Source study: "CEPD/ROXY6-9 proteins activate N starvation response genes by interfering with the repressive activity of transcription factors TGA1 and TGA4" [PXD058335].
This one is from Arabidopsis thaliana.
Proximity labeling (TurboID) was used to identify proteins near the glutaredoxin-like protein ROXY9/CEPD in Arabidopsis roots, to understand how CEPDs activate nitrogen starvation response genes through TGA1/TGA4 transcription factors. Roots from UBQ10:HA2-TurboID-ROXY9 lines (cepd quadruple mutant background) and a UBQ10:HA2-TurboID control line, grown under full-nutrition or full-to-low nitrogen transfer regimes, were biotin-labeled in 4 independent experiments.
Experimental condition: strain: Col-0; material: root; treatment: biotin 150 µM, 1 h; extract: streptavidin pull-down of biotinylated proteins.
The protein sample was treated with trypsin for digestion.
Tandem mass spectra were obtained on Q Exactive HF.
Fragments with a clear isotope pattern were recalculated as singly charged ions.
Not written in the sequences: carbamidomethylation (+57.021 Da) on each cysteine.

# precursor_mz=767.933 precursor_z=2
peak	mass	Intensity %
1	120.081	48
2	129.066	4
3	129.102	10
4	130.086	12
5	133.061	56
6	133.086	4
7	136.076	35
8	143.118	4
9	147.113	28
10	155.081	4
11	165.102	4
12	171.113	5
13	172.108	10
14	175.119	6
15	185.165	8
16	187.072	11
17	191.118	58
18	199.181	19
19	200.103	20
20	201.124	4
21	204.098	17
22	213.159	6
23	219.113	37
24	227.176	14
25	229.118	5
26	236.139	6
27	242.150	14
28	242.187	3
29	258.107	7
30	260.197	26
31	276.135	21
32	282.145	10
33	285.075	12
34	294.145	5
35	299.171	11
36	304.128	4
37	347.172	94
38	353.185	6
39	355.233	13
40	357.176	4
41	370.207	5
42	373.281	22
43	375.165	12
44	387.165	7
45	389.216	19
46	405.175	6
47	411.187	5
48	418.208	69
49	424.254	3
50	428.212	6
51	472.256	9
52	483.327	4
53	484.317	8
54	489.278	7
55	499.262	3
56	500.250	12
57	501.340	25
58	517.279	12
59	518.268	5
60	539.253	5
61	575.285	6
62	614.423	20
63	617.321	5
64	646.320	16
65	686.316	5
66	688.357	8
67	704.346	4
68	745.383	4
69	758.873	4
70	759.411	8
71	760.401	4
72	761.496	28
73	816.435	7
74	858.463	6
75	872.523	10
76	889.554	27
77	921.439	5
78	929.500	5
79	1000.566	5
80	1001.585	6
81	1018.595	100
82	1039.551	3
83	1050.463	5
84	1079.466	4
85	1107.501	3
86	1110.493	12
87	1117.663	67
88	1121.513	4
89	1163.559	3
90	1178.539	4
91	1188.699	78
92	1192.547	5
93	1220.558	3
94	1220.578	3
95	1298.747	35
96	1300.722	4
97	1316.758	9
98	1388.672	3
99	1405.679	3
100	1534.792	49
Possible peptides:
  AFQAVEQFLQILK (very high)
Calculated mass: 1533.8555 Da | Matched intensity: 71% | Measured neutral mass: 1533.851 Da | Stretches of unproven order: A1-F2
Assigned peaks: y(8) 1018.595, b(3) 347.172, y(10) 1188.699, b(4) 418.208, y(9) 1117.663, a(2) 191.118, imm F 120.081, b(2) 219.113, y(11)-H2O 1298.747, y(6) 761.496, y(1) 147.113, y(7) 889.554, y(2) 260.197, y(4) 501.340, y(3) 373.281, internal FQ 276.135, internal QA 200.103, y(5) 614.423, internal IL-CO 199.181, internal QFL 389.216, b(6) 646.320, internal LQ 242.150, internal IL 227.176, internal LQI 355.233, b(5) 517.279, y(1)-NH3 130.086, b(5)-NH3 500.250, internal QAV 299.171, internal QA-CO 172.108, y(7)-NH3 872.523, y(1)-H2O 129.102, y(11) 1316.758, y(4)-NH3 484.317, internal EQF-H2O 387.165, internal EQ 258.107, internal EQF 405.175, internal QAVE 428.212, internal AV 171.113, b(8) 921.439, internal VE 229.118, y(4)-H2O 483.327, internal VEQ 357.176, internal VE-CO 201.124, internal AV-CO 143.118, y(2)-H2O 242.187, b(5)-H2O 499.262